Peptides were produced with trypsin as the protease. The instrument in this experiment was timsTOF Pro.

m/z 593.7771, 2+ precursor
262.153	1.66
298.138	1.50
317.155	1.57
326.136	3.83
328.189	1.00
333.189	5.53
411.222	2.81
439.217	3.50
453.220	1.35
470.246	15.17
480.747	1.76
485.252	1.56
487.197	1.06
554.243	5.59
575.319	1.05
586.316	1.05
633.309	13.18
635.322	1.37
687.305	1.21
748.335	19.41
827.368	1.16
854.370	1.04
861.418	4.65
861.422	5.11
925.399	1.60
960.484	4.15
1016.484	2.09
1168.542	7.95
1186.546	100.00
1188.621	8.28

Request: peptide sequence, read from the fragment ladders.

The precursor, m/z 593.7771 with charge state 2+, has neutral mass 1185.540 Da.

In the y series, reading runs from the C-terminus and begins at water plus a proton (19.018):
y2 262.153: +243.135 = a mass that would fit D + K, or R + S
y3 333.189: +71.036 = A
y4 470.246: +137.057 = H
y5 633.309: +163.063 = Y
y6 748.335: +115.026 = D
y7 861.422: +113.087 = L/I
y8 960.484: +99.062 = V
Subtract the last y ion from the whole peptide (MH+): 226.06 = unidentified residues

b series, read from the N-terminus, beginning at a proton (1.007):
b? 326.136: +325.129 = unidentified residues
b? 439.217: +113.081 = L/I
b? 554.243: +115.026 = D
b? 854.370: +300.127 = a mass that would fit H + Y, or N + W
b? 925.399: +71.029 = A
The whole peptide (MH+ - H2O) lies 243.14 above the last b ion, matching a mass that would fit D + K, or R + S

Reading, N- to C-terminus: (226.06 Da)VLDYHA(243.135 Da) (unresolved stretches are given as masses). I and L are not distinguished.

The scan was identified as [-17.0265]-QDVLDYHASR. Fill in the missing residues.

226.06: [-17.0265]-QD, 226.059 by calculation
243.135: SR, 243.133 by calculation
The peptide's calculated mass is 1185.541 Da.

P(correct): 0.99
Fragment matches: 262.153 = y2, 333.189 = y3, 470.246 = y4, 633.309 = y5, 317.155 = y5^2+, 748.335 = y6, 861.422 = y7, 960.484 = y8, 480.747 = y8^2+, 326.136 = b3, 439.217 = b4, 554.243 = b5, 854.370 = b7, 925.399 = b8, 453.220 = y4-NH3, 298.138 = a3, 411.222 = a4, 1186.546 = precursor